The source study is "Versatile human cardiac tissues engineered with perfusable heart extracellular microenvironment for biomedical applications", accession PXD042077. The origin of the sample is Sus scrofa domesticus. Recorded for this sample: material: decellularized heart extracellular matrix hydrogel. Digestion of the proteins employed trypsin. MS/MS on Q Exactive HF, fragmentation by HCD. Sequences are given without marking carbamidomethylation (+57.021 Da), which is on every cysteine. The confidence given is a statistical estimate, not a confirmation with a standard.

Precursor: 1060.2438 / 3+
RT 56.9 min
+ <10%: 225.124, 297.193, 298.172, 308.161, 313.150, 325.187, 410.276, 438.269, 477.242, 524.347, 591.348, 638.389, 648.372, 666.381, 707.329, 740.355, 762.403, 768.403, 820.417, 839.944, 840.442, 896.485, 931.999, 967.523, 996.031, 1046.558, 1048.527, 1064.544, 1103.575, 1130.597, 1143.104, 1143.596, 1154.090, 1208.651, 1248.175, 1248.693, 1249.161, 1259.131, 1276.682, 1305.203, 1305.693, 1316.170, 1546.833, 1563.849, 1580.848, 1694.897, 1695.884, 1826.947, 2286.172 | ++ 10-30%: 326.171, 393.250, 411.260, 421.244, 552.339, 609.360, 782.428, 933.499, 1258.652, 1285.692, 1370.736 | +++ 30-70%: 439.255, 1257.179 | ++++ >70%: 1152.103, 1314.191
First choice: (pyro)-QLTLLGGPIPNTGAALDFVLRDILTESAGSR
Confidence in the match: near certain, 99%
Other contenders: none
Chemical formula: C141H232N38O45
Mass error: +1.9 ppm
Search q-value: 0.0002
Order not shown by the fragments: Q1-L2, F18-R21, T25-E26, S27-R31
Marked peaks:
- b2, 225.124
- a3, 298.172
- b3-H2O, 308.161
- internal PNT, 313.150
- internal IPN, 325.187
- b3, 326.171
- a4, 411.260
- b4-H2O, 421.244
- b4, 439.255
- y5, 477.242
- a5, 524.347
- b5, 552.339
- b6-H2O, 591.348
- b6, 609.360
- a7, 638.389
- b7-H2O, 648.372
- b7, 666.381
- y7, 707.329
- y14²⁺, 782.428
- y8, 820.417
- y15²⁺, 839.944
- y15²⁺ iso1, 840.442
- y16²⁺, 896.485
- y17²⁺, 931.999
- y9, 933.499
- y18²⁺, 967.523
- y19²⁺, 996.031
- y20²⁺, 1046.558
- y10, 1048.527
- y21²⁺, 1103.575
- y22-H2O²⁺, 1143.104
- y22-NH3²⁺, 1143.596
- y22²⁺, 1152.103
- y23²⁺, 1208.651
- y24-H2O²⁺, 1248.175
- y24²⁺, 1257.179
- y25-H2O²⁺, 1276.682
- y25²⁺, 1285.692
- y26²⁺, 1314.191
- y27²⁺, 1370.736
- y14-NH3, 1546.833
- y14, 1563.849
- y22-NH3, 2286.172